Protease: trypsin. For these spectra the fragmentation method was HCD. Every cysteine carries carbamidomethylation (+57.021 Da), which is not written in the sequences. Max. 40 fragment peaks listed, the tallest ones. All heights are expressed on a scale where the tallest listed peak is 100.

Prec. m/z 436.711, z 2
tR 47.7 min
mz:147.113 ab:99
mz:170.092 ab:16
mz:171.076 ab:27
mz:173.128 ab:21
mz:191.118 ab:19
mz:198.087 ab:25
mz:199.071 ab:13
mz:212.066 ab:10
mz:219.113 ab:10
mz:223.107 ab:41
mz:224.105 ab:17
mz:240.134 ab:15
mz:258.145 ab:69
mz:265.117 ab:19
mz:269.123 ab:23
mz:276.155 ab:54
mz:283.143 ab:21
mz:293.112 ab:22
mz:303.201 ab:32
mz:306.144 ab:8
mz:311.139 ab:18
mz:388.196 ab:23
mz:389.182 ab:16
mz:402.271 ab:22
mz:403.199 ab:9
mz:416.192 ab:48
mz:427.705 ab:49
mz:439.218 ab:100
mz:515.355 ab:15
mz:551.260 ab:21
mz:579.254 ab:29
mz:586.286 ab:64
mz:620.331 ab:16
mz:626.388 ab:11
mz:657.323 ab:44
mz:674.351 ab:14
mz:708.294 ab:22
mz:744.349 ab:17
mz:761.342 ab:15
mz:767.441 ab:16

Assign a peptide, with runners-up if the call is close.
QSAFYEK
Confidence: very strong, 99%

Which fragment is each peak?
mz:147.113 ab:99 y1
mz:170.092 ab:16 ?
mz:171.076 ab:27 ?
mz:173.128 ab:21 ?
mz:191.118 ab:19 internal AF-CO
mz:198.087 ab:25 b2-H2O
mz:199.071 ab:13 b2-NH3
mz:212.066 ab:10 ?
mz:219.113 ab:10 internal AF
mz:223.107 ab:41 ?
mz:224.105 ab:17 ?
mz:240.134 ab:15 ?
mz:258.145 ab:69 y2-H2O
mz:265.117 ab:19 internal YE-CO
mz:269.123 ab:23 b3-H2O
mz:276.155 ab:54 y2
mz:283.143 ab:21 internal FY-CO
mz:293.112 ab:22 internal YE
mz:303.201 ab:32 ?
mz:306.144 ab:8 internal SAF
mz:311.139 ab:18 internal FY
mz:388.196 ab:23 ?
mz:389.182 ab:16 ?
mz:402.271 ab:22 ?
mz:403.199 ab:9 ?
mz:416.192 ab:48 b4-H2O
mz:427.705 ab:49 precursor-H2O++
mz:439.218 ab:100 y3
mz:515.355 ab:15 ?
mz:551.260 ab:21 ?
mz:579.254 ab:29 b5-H2O
mz:586.286 ab:64 y4
mz:620.331 ab:16 ?
mz:626.388 ab:11 ?
mz:657.323 ab:44 y5
mz:674.351 ab:14 ?
mz:708.294 ab:22 b6-H2O
mz:744.349 ab:17 y6
mz:761.342 ab:15 ?
mz:767.441 ab:16 ?

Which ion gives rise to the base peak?
At m/z 439.218 the ion is y3, which denotes the last 3 residues (YEK), charge 1+.

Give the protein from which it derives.
Uncharacterized protein (B9G79_07300, A0A1Z3N7D3, Bdellovibrio bacteriovorus), residues 179 to 185.

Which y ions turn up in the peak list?
y1, y2, y3, y4, y5 and y6.

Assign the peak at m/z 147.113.
It is y1 at m/z 147.113: the last residue (K), charge 1+.